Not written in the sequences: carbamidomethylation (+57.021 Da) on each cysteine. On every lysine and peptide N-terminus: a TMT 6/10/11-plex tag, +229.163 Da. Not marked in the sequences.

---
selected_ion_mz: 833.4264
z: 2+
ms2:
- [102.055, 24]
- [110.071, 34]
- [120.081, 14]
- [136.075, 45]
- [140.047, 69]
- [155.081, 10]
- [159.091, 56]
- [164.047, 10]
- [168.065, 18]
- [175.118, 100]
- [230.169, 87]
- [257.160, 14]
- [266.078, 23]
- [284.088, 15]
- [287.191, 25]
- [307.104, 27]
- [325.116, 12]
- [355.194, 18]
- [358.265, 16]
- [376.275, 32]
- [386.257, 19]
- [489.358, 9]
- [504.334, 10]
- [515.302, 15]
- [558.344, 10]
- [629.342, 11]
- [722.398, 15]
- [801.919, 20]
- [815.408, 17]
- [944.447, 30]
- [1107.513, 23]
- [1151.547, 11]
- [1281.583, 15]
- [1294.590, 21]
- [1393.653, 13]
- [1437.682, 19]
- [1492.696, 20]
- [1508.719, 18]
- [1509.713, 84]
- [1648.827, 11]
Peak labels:
y1 175.118
y5 722.398
y9 1151.547
b1 287.191
b2 386.257
b3 515.302
b4 629.342
b6 815.408
b7 944.447
b8 1107.513
y2-NH3 257.160
a2 358.265
immonium E 102.055
immonium Y 136.075
immonium W 159.091
cleaved tag 230.169
Rank 1: GVENGEEYWVVR [99%]
Formula: C72[13C]4H113N18[15N]O23; Theoretical neutral mass: 1664.8361 Da; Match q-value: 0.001; Source protein: cathepsin X (NEMVEDRAFT_v1g117697, A7SGN5); Location: 198-209; Species: Nematostella vectensis

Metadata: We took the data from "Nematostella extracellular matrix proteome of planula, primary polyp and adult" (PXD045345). Sample species: Nematostella vectensis. Sample conditions: material: decellularized mesoglea (extracellular matrix). Protease for the digest: trypsin. Mass spectrometer used: Q Exactive.